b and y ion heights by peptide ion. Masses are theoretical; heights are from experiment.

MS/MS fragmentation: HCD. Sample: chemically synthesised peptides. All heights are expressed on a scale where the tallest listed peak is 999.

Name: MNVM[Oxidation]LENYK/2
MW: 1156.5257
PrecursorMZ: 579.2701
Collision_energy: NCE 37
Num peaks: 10
147.1128 363 y1
246.0907 999 b2
310.1761 336 y2
345.1591 211 b3
407.1942 175 y6(2+)
424.2191 485 y3
553.2617 338 y4
666.3457 536 y5
813.3811 393 y6
912.4495 165 y7

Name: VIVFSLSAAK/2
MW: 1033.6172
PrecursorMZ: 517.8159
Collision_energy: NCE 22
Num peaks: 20
147.1128 10 y1
213.1598 999 b2
218.1499 10 y2
289.1870 13 y3
312.2282 204 b3
362.2054 3 y7(2+)
376.2191 32 y4
411.7396 152 y8(2+)
459.2966 20 b4
468.2816 27 y9(2+)
489.3031 26 y5
546.3286 6 b5
576.3351 114 y6
659.4127 3 b6
723.4036 280 y7
746.4447 1 b7
817.4818 1 b8
822.4720 707 y8
888.5189 1 b9
935.5560 26 y9

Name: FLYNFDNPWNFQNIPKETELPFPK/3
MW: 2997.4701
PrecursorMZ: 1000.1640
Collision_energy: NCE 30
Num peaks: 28
147.1128 46 y1
244.1656 923 y2
261.1598 628 b2
424.2231 84 b3
488.2867 549 y4
538.2660 96 b4
593.3293 275 y10(2+)
601.3708 203 y5
685.3344 106 b5
770.9221 43 y13(2+)
800.3614 39 b6
831.4611 106 y7
844.4564 162 y14(2+)
901.4778 274 y15(2+)
960.5037 146 y8
994.5175 158 y16(2+)
1043.0438 944 y17(2+)
1088.5986 33 y9
1100.0653 223 y18(2+)
1157.5787 190 y19(2+)
1185.6514 999 y10
1231.1129 80 y20(2+)
1288.1344 95 y21(2+)
1298.7355 95 y11
1369.6661 96 y22(2+)
1412.7784 140 y12
1540.8369 82 y13
1687.9054 38 y14

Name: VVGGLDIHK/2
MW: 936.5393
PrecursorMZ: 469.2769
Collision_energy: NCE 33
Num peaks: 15
147.1128 49 y1
199.1441 182 b2
256.1656 18 b3
284.1717 423 y2
313.1870 17 b4
341.6978 18 y6(2+)
370.2085 49 y7(2+)
397.2558 146 y3
419.7427 51 y8(2+)
512.2827 75 y4
625.3668 30 y5
682.3882 76 y6
739.4097 999 y7
791.4410 7 b8
838.4781 165 y8

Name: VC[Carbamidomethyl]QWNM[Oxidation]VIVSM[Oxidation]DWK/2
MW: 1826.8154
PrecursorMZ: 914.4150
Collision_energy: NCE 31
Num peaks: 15
147.1128 68 y1
260.1064 593 b2
333.1921 424 y2
388.1649 519 b3
448.2191 112 y3
574.2442 104 b4
595.2545 133 y4
682.2865 999 y5
781.3549 783 y6
835.3226 113 b6
894.4390 745 y7
993.5074 402 y8
1140.5427 131 y9
1254.5857 405 y10
1440.6650 150 y11